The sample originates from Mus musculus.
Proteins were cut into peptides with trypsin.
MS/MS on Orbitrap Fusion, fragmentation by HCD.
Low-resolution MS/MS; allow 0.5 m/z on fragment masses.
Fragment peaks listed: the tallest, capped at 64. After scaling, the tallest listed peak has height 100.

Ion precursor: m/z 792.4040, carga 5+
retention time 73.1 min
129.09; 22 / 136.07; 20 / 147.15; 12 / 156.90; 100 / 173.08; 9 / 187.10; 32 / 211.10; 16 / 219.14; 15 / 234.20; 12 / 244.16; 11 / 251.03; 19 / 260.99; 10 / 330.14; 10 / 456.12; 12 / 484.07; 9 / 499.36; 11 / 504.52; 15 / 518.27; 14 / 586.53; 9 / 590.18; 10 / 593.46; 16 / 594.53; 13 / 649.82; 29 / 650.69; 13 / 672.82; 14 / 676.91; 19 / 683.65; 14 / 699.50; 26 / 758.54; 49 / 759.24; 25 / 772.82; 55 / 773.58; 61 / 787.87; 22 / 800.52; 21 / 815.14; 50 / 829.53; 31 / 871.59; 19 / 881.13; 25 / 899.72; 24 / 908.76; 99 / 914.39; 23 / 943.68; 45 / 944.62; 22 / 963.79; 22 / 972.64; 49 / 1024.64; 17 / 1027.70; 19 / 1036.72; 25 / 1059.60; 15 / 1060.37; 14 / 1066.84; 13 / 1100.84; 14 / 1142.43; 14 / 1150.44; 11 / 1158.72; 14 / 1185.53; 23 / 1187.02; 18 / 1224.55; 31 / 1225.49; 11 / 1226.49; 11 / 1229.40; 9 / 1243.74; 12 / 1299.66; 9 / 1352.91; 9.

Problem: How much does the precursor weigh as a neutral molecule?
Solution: 3956.984 Da, calculated as (m/z − 1.00728) × 5.

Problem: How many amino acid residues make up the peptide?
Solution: It contains 38 residues.

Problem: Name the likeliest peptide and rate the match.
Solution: LHSDIDSGDGNIKYILSGEGAGTIFVIDDKSGNIHATK
Certainty: very high
Lower-ranked matches: -

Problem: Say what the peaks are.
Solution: y1-H2O 129.09; imm(Y) 136.07; y1 147.15; b2 251.03; y4 456.12; b10(2+) 499.36; y11(2+) 593.46; y12(2+) 649.82; b13(2+) 676.91; y13(2+) 699.50; b14(2+) 758.54; y14(2+) 772.82; b15(2+) or y24(3+) 815.14; y15(2+) 829.53; b16(2+) 871.59; y17(2+) 908.76; b18(2+) 943.68; b28(3+) or y19-H2O(2+) 963.79; y19(2+) 972.64; b20-H2O(2+) 1027.70; b20(2+) 1036.72; b22(2+) or y22-NH3(2+) 1100.84; y11 1185.53; b12 1224.55; b12+i 1225.49